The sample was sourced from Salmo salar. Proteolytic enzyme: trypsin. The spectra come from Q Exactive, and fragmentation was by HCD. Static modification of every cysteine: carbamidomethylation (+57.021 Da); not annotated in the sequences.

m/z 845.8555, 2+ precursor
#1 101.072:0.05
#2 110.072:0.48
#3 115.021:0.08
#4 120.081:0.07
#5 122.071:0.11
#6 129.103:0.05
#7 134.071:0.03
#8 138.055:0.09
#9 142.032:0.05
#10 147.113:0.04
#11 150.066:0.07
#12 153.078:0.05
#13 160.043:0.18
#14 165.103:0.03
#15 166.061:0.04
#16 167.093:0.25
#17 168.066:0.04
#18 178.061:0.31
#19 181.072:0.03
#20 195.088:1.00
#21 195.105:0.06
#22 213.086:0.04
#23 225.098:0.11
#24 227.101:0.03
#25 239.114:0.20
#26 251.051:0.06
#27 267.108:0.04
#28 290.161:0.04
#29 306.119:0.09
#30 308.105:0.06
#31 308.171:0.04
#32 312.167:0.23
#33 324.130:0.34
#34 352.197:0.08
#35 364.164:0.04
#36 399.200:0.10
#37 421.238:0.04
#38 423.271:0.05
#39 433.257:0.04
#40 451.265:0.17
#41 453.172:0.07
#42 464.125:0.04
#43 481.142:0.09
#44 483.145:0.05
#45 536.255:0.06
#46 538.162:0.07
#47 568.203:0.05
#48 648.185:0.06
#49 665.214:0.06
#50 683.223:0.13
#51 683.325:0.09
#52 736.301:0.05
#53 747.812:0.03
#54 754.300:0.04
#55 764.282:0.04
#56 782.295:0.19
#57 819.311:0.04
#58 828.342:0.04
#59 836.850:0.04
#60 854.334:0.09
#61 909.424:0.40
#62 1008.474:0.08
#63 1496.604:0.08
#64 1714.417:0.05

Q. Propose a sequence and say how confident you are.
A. GHEEDDVPEFHSHGV - secure

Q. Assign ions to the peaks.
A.
mz,ion
312.17,y3
399.20,y4
536.26,y5
683.33,y6
909.42,y8
1008.47,y9
1496.60,y13
195.09,b2
324.13,b3
453.17,b4
568.20,b5
683.22,b6
782.30,b7
306.12,b3-18
665.21,b6-18
764.28,b7-18
167.09,a2
754.30,a7
836.85,p-18^2
225.10,HS internal
227.10,PE internal
239.11,HE-28 internal
267.11,HE internal
110.07,imm H
120.08,imm F

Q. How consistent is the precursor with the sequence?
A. Calculated m/z: 845.8582; error: -3.2 ppm.

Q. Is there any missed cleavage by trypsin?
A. No.